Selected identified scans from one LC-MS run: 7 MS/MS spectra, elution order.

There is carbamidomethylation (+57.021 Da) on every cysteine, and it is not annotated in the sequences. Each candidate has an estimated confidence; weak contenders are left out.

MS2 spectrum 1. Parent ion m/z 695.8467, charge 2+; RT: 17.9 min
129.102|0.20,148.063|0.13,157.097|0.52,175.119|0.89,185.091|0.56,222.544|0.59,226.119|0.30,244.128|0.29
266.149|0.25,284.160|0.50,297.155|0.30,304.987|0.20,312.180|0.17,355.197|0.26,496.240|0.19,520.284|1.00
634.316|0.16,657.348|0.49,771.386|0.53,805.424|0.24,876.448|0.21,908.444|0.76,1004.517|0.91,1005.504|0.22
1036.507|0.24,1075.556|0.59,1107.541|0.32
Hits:
- SPVAQHNHPTFR	99%
Calculated mass: 1389.6902 Da | Mass error: -8.1 ppm | Species: Mus musculus | Precursor neutral mass: 1389.679 Da
Peaks accounted for:
129.102|0.20 <?>,148.063|0.13 <?>,157.097|0.52 <a2+>,175.119|0.89 <y1+>,185.091|0.56 <b2+>,222.544|0.59 <?>,226.119|0.30 <?>,244.128|0.29 <?>
266.149|0.25 <b3-H2O+>,284.160|0.50 <b3+>,297.155|0.30 <?>,304.987|0.20 <?>,312.180|0.17 <?>,355.197|0.26 <b4+>,496.240|0.19 <?>,520.284|1.00 <y4+>
634.316|0.16 <?>,657.348|0.49 <y5+>,771.386|0.53 <y6+>,805.424|0.24 <?>,876.448|0.21 <?>,908.444|0.76 <y7+>,1004.517|0.91 <?>,1005.504|0.22 <?>
1036.507|0.24 <y8+>,1075.556|0.59 <?>,1107.541|0.32 <y9+>

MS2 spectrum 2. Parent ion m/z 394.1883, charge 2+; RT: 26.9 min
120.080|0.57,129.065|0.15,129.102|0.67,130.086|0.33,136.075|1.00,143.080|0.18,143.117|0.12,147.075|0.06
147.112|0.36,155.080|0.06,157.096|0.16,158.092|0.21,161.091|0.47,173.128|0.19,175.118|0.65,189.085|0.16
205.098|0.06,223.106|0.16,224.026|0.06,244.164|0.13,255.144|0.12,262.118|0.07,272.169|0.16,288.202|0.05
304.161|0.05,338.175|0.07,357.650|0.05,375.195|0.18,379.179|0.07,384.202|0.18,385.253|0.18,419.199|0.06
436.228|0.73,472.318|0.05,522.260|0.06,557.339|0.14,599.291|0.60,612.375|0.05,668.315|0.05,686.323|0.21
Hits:
- TSYGGFR	95%
Calculated mass: 786.3661 Da | Mass error: -5.1 ppm | Species: Mus musculus | Precursor neutral mass: 786.362 Da
Peaks accounted for:
120.080|0.57 <Imm-F>,129.065|0.15 <?>,129.102|0.67 <?>,130.086|0.33 <?>,136.075|1.00 <Imm-Y>,143.080|0.18 <?>,143.117|0.12 <?>,147.075|0.06 <?>
147.112|0.36 <?>,155.080|0.06 <?>,157.096|0.16 <?>,158.092|0.21 <y1-NH3+>,161.091|0.47 <a2+>,173.128|0.19 <?>,175.118|0.65 <y1+>,189.085|0.16 <b2+>
205.098|0.06 <GF internal>,223.106|0.16 <?>,224.026|0.06 <?>,244.164|0.13 <?>,255.144|0.12 <?>,262.118|0.07 <GGF internal>,272.169|0.16 <?>,288.202|0.05 <?>
304.161|0.05 <?>,338.175|0.07 <?>,357.650|0.05 <?>,375.195|0.18 <?>,379.179|0.07 <?>,384.202|0.18 <?>,385.253|0.18 <?>,419.199|0.06 <y4-NH3+>
436.228|0.73 <y4+>,472.318|0.05 <?>,522.260|0.06 <?>,557.339|0.14 <?>,599.291|0.60 <y5+>,612.375|0.05 <?>,668.315|0.05 <y6-H2O+>,686.323|0.21 <y6+>

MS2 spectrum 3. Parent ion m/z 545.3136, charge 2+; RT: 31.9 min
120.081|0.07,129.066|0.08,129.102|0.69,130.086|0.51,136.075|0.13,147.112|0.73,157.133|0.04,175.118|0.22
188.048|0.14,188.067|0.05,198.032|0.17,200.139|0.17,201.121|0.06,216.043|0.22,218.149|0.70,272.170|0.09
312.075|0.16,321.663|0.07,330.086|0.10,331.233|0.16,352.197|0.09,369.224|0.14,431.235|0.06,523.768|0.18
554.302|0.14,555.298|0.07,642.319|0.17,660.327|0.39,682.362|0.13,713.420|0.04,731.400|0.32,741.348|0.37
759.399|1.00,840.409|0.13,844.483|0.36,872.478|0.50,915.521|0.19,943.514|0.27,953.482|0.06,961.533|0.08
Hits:
- RSEISSVLAK	90%
Calculated mass: 1088.6190 Da | Mass error: -5.8 ppm | Species: Mus musculus | Precursor neutral mass: 1088.613 Da
Peaks accounted for:
120.081|0.07 <?>,129.066|0.08 <?>,129.102|0.69 <y1-H2O+>,130.086|0.51 <y1-NH3+>,136.075|0.13 <?>,147.112|0.73 <y1+>,157.133|0.04 <?>,175.118|0.22 <?>
188.048|0.14 <?>,188.067|0.05 <?>,198.032|0.17 <?>,200.139|0.17 <y2-H2O+>,201.121|0.06 <y2-NH3+>,216.043|0.22 <?>,218.149|0.70 <y2+>,272.170|0.09 <?>
312.075|0.16 <?>,321.663|0.07 <b6-H2O++>,330.086|0.10 <?>,331.233|0.16 <y3+>,352.197|0.09 <?>,369.224|0.14 <?>,431.235|0.06 <?>,523.768|0.18 <?>
554.302|0.14 <?>,555.298|0.07 <?>,642.319|0.17 <b6-H2O+>,660.327|0.39 <b6+>,682.362|0.13 <?>,713.420|0.04 <?>,731.400|0.32 <a7+>,741.348|0.37 <?>
759.399|1.00 <b7+>,840.409|0.13 <?>,844.483|0.36 <a8+>,872.478|0.50 <b8+>,915.521|0.19 <a9+>,943.514|0.27 <b9+>,953.482|0.06 <?>,961.533|0.08 <?>
Another precursor seems to contribute: RPSTSPDVLQGQPPR/3 at m/z 545.62, with y1+ 175.12; y2+ 272.17; y3+ 369.22; y5+ 554.30; y6+ 682.36; b7+ 741.35

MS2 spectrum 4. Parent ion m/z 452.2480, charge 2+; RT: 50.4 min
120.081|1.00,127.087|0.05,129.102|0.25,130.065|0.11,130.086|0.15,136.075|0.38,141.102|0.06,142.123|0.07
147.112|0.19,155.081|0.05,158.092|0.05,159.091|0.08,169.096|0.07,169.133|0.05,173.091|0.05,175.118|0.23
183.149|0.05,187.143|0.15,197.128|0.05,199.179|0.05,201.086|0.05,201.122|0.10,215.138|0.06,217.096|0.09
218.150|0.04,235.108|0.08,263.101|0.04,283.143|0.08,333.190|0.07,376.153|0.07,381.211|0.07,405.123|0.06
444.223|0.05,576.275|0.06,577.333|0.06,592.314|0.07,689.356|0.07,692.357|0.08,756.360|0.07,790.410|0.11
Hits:
- ITLDQWK	99%
Calculated mass: 902.4862 Da | Mass error: -5.2 ppm | Species: Mus musculus | Precursor neutral mass: 902.481 Da
Peaks accounted for:
120.081|1.00 <?>,127.087|0.05 <?>,129.102|0.25 <y1-H2O+>,130.065|0.11 <?>,130.086|0.15 <y1-NH3+>,136.075|0.38 <?>,141.102|0.06 <?>,142.123|0.07 <?>
147.112|0.19 <y1+>,155.081|0.05 <?>,158.092|0.05 <?>,159.091|0.08 <Imm-W>,169.096|0.07 <?>,169.133|0.05 <?>,173.091|0.05 <?>,175.118|0.23 <?>
183.149|0.05 <?>,187.143|0.15 <a2+>,197.128|0.05 <b2-H2O+>,199.179|0.05 <?>,201.086|0.05 <?>,201.122|0.10 <?>,215.138|0.06 <b2+>,217.096|0.09 <?>
218.150|0.04 <?>,235.108|0.08 <?>,263.101|0.04 <?>,283.143|0.08 <?>,333.190|0.07 <y2+>,376.153|0.07 <?>,381.211|0.07 <?>,405.123|0.06 <?>
444.223|0.05 <y3-NH3+>,576.275|0.06 <y4+>,577.333|0.06 <?>,592.314|0.07 <?>,689.356|0.07 <y5+>,692.357|0.08 <?>,756.360|0.07 <?>,790.410|0.11 <y6+>

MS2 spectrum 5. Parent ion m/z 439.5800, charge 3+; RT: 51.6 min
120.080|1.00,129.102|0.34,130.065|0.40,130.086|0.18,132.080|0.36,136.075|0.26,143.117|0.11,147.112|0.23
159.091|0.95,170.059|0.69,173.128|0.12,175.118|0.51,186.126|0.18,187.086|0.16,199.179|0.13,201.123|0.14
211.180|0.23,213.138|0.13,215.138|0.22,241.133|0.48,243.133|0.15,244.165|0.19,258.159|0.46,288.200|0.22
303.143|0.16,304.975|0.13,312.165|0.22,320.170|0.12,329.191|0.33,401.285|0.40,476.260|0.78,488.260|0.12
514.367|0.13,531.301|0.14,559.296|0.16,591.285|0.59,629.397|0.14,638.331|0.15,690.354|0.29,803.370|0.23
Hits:
- YRPAAEDILLR	99%
Calculated mass: 1315.7248 Da | Mass error: -5.1 ppm | Species: Mus musculus | Precursor neutral mass: 1315.718 Da
Peaks accounted for:
120.080|1.00 <?>,129.102|0.34 <?>,130.065|0.40 <?>,130.086|0.18 <?>,132.080|0.36 <?>,136.075|0.26 <Imm-Y>,143.117|0.11 <?>,147.112|0.23 <?>
159.091|0.95 <?>,170.059|0.69 <?>,173.128|0.12 <?>,175.118|0.51 <y1+>,186.126|0.18 <?>,187.086|0.16 <?>,199.179|0.13 <?>,201.123|0.14 <?>
211.180|0.23 <?>,213.138|0.13 <?>,215.138|0.22 <?>,241.133|0.48 <?>,243.133|0.15 <?>,244.165|0.19 <?>,258.159|0.46 <?>,288.200|0.22 <y2+>
303.143|0.16 <b2-NH3+>,304.975|0.13 <?>,312.165|0.22 <?>,320.170|0.12 <b2+>,329.191|0.33 <?>,401.285|0.40 <y3+>,476.260|0.78 <?>,488.260|0.12 <b4+>
514.367|0.13 <y4+>,531.301|0.14 <a5+>,559.296|0.16 <b5+>,591.285|0.59 <?>,629.397|0.14 <y5+>,638.331|0.15 <?>,690.354|0.29 <?>,803.370|0.23 <b7+>
Another precursor seems to contribute: WVDFPGR/2 at m/z 438.72, with y3+ 329.19; y4+ 476.26; y5+ 591.29; y6+ 690.35

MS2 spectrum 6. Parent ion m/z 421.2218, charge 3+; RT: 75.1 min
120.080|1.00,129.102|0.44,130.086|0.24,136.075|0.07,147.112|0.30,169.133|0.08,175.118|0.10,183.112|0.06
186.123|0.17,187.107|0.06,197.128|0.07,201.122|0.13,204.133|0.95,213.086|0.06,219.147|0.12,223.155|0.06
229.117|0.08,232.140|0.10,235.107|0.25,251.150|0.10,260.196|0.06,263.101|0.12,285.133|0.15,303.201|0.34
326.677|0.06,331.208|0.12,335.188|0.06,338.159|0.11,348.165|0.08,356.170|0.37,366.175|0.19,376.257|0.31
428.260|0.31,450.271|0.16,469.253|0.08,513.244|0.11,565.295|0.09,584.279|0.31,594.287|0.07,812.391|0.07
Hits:
- AFHLDLDFVGK	99%
Calculated mass: 1260.6503 Da | Mass error: -5.3 ppm | Species: Mus musculus | Precursor neutral mass: 1260.644 Da
Peaks accounted for:
120.080|1.00 <Imm-F>,129.102|0.44 <y1-H2O+>,130.086|0.24 <y1-NH3+>,136.075|0.07 <?>,147.112|0.30 <y1+>,169.133|0.08 <?>,175.118|0.10 <?>,183.112|0.06 <?>
186.123|0.17 <y2-H2O+>,187.107|0.06 <y2-NH3+>,197.128|0.07 <?>,201.122|0.13 <LD-CO internal>,204.133|0.95 <y2+>,213.086|0.06 <?>,219.147|0.12 <?>,223.155|0.06 <HL-CO internal>
229.117|0.08 <LD internal>,232.140|0.10 <?>,235.107|0.25 <DF-CO internal>,251.150|0.10 <HL internal>,260.196|0.06 <?>,263.101|0.12 <DF internal>,285.133|0.15 <FH internal>,303.201|0.34 <y3+>
326.677|0.06 <?>,331.208|0.12 <?>,335.188|0.06 <?>,338.159|0.11 <b3-H2O+>,348.165|0.08 <?>,356.170|0.37 <b3+>,366.175|0.19 <HLD internal>,376.257|0.31 <?>
428.260|0.31 <?>,450.271|0.16 <y4+>,469.253|0.08 <b4+>,513.244|0.11 <FHLD internal>,565.295|0.09 <y5+>,584.279|0.31 <b5+>,594.287|0.07 <?>,812.391|0.07 <b7+>

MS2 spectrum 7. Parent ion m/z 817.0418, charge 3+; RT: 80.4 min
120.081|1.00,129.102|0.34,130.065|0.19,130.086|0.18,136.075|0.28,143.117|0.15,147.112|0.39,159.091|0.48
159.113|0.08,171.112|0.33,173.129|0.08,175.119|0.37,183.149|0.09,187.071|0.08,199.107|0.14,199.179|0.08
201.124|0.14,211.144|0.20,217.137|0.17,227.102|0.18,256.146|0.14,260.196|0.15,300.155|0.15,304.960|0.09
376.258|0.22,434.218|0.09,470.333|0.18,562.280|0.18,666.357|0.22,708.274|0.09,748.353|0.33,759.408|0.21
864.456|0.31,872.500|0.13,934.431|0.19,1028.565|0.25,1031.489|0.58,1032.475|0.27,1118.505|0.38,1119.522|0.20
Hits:
- VAIDETWDSQSVSPWWQQMR	90%
Calculated mass: 2448.1168 Da | Mass error: -5.4 ppm | Species: Mus musculus | Precursor neutral mass: 2448.104 Da
Peaks accounted for:
120.081|1.00 <?>,129.102|0.34 <?>,130.065|0.19 <?>,130.086|0.18 <?>,136.075|0.28 <?>,143.117|0.15 <a2+>,147.112|0.39 <?>,159.091|0.48 <Imm-W>
159.113|0.08 <?>,171.112|0.33 <b2+>,173.129|0.08 <?>,175.119|0.37 <y1+>,183.149|0.09 <?>,187.071|0.08 <?>,199.107|0.14 <?>,199.179|0.08 <?>
201.124|0.14 <?>,211.144|0.20 <?>,217.137|0.17 <?>,227.102|0.18 <?>,256.146|0.14 <?>,260.196|0.15 <?>,300.155|0.15 <AID internal>,304.960|0.09 <?>
376.258|0.22 <?>,434.218|0.09 <y3+>,470.333|0.18 <?>,562.280|0.18 <y4+>,666.357|0.22 <?>,708.274|0.09 <?>,748.353|0.33 <y5+>,759.408|0.21 <?>
864.456|0.31 <?>,872.500|0.13 <?>,934.431|0.19 <y6+>,1028.565|0.25 <?>,1031.489|0.58 <y7+>,1032.475|0.27 <?>,1118.505|0.38 <y8+>,1119.522|0.20 <?>

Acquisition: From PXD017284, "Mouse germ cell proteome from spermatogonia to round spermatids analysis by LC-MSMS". Taxon: Mus musculus. Conditions of this sample: material: male germ cells; fraction: fraction 3. The protease here was trypsin. Fragmentation by HCD; spectra measured on Q Exactive HF.